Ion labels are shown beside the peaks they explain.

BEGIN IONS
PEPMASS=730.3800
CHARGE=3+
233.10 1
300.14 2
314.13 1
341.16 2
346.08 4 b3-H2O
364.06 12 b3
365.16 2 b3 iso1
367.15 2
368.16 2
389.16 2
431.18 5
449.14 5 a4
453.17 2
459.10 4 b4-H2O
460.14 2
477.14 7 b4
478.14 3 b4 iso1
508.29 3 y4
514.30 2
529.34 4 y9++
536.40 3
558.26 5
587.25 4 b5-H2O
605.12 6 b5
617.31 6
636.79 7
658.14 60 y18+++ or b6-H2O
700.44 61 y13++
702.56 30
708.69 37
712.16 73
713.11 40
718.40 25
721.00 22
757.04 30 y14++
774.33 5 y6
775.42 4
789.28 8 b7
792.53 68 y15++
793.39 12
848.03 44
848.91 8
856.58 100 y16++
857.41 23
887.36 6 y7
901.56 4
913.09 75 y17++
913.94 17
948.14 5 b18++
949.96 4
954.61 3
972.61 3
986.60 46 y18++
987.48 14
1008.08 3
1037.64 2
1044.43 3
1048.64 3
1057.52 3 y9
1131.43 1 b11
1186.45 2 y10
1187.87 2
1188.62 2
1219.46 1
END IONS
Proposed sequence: TDM[Oxidation]IQALGGVEGILEHTLFK as its M+1 isotope (90%)
Modified residues: oxidation on M3 | Elemental formula: C97H158N24O31S | Monoisotopic mass: 2187.1246 Da | Matched intensity: 55% | Protein: Pre-mRNA-processing-splicing factor 8 (PRPF8, Q6P2Q9) | Protein's organism: Homo sapiens | Precursor neutral mass: 2188.118 Da (M+1 peak) | Residues the ladder does not order: T1-D2, G8-V10, G12-I13, E15-H16, T17-L18, F19-K20

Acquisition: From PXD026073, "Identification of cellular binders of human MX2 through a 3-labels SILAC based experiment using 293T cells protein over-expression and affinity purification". organism=Homo sapiens. Experimental condition: strain: 293T; material: cell lysate; extract: streptavidin affinity purification. The peptides result from digestion with trypsin. Tandem mass spectra were obtained on LTQ Orbitrap Velos. Fragments were measured at unit resolution, so match them within 0.5 m/z.